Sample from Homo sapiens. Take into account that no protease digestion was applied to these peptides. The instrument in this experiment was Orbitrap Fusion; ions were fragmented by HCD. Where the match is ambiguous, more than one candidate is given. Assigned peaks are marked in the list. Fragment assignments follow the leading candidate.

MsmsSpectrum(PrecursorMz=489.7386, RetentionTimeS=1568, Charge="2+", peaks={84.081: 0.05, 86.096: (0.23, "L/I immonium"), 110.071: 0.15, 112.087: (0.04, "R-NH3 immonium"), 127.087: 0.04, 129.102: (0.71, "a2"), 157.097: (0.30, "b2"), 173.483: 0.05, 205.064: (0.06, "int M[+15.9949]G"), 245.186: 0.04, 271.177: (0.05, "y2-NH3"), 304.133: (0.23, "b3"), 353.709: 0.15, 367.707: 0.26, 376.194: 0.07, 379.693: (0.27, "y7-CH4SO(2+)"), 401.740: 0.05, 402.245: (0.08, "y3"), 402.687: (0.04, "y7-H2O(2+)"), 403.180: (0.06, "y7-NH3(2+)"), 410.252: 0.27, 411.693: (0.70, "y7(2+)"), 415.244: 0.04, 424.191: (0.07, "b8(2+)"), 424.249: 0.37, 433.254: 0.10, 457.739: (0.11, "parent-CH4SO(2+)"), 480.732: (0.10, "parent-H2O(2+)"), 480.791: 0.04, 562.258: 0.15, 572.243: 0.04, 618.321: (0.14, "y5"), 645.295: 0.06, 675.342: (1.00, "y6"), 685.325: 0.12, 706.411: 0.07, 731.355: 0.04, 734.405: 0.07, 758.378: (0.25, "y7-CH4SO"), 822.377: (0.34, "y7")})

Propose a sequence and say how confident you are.
GVM[+15.9949]GESNRL
How sure: confident
Alternatives: nothing close

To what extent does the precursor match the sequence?
m/z (calc) = 489.7373; error = +2.7 ppm.

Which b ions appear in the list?
b2, b3 and b8.